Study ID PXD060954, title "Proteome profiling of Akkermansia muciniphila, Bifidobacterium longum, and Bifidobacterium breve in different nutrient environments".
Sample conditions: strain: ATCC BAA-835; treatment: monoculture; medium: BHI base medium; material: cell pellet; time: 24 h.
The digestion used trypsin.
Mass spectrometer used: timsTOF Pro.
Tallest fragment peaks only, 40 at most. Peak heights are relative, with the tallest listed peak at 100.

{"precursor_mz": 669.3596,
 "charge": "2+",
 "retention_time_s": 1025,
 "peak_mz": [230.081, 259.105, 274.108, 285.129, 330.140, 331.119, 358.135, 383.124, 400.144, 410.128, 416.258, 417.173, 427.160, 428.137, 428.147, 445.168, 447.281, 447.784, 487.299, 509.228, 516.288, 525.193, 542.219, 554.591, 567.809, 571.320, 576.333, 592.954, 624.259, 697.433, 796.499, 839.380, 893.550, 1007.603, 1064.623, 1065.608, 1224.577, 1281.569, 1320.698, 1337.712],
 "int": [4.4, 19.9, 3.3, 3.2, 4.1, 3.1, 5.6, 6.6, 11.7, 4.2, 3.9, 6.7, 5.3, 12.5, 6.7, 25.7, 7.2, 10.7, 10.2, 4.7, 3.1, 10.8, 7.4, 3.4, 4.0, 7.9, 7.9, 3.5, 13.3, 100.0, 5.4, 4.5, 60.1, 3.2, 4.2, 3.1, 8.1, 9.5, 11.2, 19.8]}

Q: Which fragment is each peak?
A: 416.258 is y3 | 487.299 is y4 | 697.433 is y6 | 796.499 is y7 | 893.550 is y8 | 447.281 is y8²⁺ | 1007.603 is y9 | 1064.623 is y10 | 576.333 is y11²⁺ | 274.108 is b3 | 331.119 is b4 | 445.168 is b5 | 542.219 is b6 | 567.809 is y11-NH3²⁺ | 427.160 is b5-H2O | 428.137 is b5-NH3 | 525.193 is b6-NH3 | 624.259 is b7-NH3 | 417.173 is a5 | 1337.712 is parent | 259.105 is SGN internal | 330.140 is ASGN internal

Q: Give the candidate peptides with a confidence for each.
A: DASGNPVPLAQLR
Match probability: 0.99

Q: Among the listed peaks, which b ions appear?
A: b3, b4, b5 and b6.